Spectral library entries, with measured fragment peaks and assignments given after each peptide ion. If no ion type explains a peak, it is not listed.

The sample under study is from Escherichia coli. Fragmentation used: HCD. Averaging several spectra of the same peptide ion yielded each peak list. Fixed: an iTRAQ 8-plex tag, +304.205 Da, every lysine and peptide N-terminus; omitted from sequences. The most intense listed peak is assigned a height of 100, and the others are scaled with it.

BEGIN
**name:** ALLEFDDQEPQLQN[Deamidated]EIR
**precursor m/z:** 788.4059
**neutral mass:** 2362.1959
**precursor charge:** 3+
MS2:
101.072 56% (immonium Q)
102.056 53% (immonium E)
175.120 100% (y1)
288.204 59% (y2)
305.212 54% (tag ion)
376.250 94% (b1)
417.248 62% (y3)
489.334 82% (b2)
532.276 41% (y4)
602.417 50% (b3)
660.341 29% (y5)
731.467 72% (b4)
998.533 87% (y8)
END
Assignment confidence: 0.99